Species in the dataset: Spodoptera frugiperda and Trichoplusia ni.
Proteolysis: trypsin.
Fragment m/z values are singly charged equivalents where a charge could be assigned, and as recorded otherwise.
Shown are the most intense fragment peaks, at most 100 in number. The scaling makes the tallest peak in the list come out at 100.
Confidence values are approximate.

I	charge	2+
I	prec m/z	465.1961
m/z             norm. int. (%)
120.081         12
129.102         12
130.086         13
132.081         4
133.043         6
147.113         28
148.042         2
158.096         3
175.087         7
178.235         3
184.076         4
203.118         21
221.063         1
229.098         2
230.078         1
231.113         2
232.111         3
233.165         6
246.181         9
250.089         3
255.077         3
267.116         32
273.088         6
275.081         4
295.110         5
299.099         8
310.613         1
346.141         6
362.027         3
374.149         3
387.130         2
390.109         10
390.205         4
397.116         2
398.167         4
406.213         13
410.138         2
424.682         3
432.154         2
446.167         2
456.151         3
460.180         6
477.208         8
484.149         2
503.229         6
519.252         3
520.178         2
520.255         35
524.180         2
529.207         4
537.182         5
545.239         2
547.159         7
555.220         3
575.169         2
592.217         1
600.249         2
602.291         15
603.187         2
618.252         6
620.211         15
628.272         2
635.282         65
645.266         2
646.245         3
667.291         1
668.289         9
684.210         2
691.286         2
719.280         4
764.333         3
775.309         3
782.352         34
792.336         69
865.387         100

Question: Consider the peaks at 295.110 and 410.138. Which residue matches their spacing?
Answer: A residue mass of 115.027, that of aspartate (D), matches the observed gap of 115.028.

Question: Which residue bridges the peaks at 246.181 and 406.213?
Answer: Here the gap is 160.032, a match for cysteine (C) with carbamidomethylation with its residue mass of 160.031.

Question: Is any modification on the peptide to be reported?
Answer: Yes, list oxidation on M1 and carbamidomethylation on C5.

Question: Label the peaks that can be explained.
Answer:
y1+: 147.113
y2+: 246.181
y3+: 406.213
y4+: 520.255
y5+: 635.282
y6+: 782.352
b2+: 295.110
b3+: 410.138
b4+: 524.180
b5+: 684.210
y1-H2O+: 129.102
y1-NH3+: 130.086
y4-NH3+: 503.229
y5-NH3+: 618.252
y6-H2O+: 764.333
b2-CH4SO+: 231.113
b3-CH4SO+: 346.141
b4-CH4SO+: 460.180
b5-CH4SO+: 620.211
b6-CH4SO+: 719.280
a2+: 267.116
int NC[+57.0215]V: 374.149
int DNC[+57.0215]: 390.109
immonium F: 120.081
immonium C(cam): 133.043

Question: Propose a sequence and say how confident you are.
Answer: M[+15.9949]FDNC[+57.0215]VK [firm, 99%]

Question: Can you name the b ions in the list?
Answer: b2, b3, b4 and b5.